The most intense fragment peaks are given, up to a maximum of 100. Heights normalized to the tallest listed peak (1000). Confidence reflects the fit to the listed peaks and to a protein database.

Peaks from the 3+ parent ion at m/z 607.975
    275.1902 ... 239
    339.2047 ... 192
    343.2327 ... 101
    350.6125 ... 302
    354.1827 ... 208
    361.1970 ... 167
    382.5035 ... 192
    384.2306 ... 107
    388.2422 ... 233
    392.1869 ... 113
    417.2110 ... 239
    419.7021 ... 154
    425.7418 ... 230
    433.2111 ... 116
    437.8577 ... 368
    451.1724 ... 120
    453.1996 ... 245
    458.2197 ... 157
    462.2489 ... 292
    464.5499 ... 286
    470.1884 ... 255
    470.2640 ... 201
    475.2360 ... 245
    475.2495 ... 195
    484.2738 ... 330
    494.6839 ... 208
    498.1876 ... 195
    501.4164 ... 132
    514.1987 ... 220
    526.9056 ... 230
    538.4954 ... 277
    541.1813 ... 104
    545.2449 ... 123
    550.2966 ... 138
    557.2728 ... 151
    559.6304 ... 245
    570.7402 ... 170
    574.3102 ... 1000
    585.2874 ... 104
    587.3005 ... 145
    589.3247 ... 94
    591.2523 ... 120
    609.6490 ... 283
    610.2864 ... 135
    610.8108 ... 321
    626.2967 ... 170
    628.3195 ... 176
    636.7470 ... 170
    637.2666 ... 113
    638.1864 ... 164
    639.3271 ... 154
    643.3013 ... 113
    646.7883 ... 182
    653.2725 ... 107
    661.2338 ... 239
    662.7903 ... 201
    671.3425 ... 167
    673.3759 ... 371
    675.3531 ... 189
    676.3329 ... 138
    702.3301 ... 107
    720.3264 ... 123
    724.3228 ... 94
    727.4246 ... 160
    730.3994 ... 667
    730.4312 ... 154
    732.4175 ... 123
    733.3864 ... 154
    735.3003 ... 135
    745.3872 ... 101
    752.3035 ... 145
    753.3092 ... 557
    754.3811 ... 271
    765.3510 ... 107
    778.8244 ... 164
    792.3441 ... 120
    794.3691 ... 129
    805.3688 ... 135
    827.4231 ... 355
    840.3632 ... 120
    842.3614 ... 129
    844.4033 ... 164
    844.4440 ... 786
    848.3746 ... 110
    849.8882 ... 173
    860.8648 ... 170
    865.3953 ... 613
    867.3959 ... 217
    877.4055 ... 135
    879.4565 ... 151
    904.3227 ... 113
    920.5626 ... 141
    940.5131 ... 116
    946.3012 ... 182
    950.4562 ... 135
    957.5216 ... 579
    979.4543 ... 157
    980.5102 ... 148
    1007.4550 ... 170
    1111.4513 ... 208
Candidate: TKEDDYLLNGVVNWR
P(correct): 99%
Modifications: none | Chemical formula: C81H124N22O26 | Theoretical neutral mass: 1820.9057 Da | Matched intensity: 26% | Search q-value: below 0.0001 | Organism: Caulobacter vibrioides
Identified fragments: {"y2": 361.1970, "y3-NH3": 458.2197, "y3": 475.2360, "y4-NH3": 557.2728, "y4": 574.3102, "y5": 673.3759, "y6": 730.3994, "b6": 752.3035, "y7-NH3": 827.4231, "y7": 844.4440, "b7-NH3": 848.3746, "b7": 865.3953, "y8-NH3": 940.5131, "y8": 957.5216}

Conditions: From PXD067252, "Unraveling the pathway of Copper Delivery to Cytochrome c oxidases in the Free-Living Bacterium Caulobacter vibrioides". The sample was obtained from Caulobacter vibrioides NA1000. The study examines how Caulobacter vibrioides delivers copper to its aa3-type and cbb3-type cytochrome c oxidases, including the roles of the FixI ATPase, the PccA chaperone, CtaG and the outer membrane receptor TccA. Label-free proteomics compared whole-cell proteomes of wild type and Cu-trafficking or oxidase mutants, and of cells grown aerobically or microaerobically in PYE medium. Conditions of this sample: strain: NA1000; material: whole cells. Enzymatic digestion was performed using trypsin. Run on timsTOF Pro.